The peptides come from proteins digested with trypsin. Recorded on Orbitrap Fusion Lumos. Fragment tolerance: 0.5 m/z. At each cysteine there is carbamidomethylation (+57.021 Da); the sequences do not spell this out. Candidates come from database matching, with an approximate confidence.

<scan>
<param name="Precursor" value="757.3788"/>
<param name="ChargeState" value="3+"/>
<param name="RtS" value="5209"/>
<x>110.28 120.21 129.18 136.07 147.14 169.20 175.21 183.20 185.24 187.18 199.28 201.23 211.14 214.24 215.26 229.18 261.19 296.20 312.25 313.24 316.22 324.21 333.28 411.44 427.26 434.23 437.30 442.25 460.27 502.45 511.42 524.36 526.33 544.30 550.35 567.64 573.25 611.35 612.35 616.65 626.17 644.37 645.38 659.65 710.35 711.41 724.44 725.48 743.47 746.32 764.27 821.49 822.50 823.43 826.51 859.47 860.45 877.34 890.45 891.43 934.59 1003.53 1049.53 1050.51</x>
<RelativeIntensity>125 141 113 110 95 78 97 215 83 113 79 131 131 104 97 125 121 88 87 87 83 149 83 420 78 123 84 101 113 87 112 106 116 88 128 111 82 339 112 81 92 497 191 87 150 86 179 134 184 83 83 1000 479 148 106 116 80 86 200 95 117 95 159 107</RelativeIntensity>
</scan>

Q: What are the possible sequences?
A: HWLLCINNDTIM[+15.9949]VPLTGEK
Conf.: near certain

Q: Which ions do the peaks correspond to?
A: 147.14 y1, 296.20 a2, 324.21 b2, 333.28 y3, 434.23 y4, 437.30 b3, 502.45 y9++, 526.33 b8++, 550.35 b4, 644.37 y6, 645.38 y6 M+1, 710.35 b5, 711.41 b5 M+1, 724.44 y13++, 743.47 y7, 764.27 b12++, 890.45 y8, 891.43 y8 M+1, 1003.53 y9

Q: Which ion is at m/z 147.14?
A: That's y1 at m/z 147.14, in other words the last residue (K), charge 1+.

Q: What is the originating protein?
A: Uncharacterized protein (SPN3US_0232, G5DEX5), residues 122 to 140.